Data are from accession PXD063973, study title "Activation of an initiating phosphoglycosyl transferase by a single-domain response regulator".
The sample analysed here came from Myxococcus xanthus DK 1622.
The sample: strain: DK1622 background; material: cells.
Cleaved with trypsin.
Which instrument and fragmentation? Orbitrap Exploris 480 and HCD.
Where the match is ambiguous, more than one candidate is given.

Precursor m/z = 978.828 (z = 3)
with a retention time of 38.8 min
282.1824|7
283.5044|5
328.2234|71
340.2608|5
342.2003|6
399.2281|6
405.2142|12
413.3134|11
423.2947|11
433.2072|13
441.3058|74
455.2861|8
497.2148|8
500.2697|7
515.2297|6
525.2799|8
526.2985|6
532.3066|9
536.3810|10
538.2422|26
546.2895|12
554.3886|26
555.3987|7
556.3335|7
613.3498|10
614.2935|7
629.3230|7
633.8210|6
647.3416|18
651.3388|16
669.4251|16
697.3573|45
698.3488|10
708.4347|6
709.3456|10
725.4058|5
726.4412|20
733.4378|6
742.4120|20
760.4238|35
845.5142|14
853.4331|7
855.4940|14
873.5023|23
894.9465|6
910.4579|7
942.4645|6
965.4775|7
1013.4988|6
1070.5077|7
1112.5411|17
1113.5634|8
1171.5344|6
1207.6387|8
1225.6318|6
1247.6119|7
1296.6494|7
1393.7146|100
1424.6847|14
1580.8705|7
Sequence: GC[Carbamidomethyl]PTVVNNVETLASVPAIFQQGAEAYAK - 0.90
Mods: carbamidomethylation on C2; Calculated monoisotopic mass: 2933.4593 Da; Intensity explained: 28%; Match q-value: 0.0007; Cleavage: one end was not made by the enzyme; Residues the ladder does not order: G1-V5, N7-E10, L12-V15, G22-K28
Peak identities: {"internal-PAI": 282.18, "b(5)-18": 497.21, "b(5)": 515.23, "b(6)": 614.29, "y(13)^2": 697.36, "y(7)": 709.35, "y(9)": 965.48, "b(10)": 1070.51, "y(10)": 1112.54, "b(11)": 1171.53, "y(11)": 1225.63, "y(12)": 1296.65, "y(13)": 1393.71, "b(14)-18": 1424.68}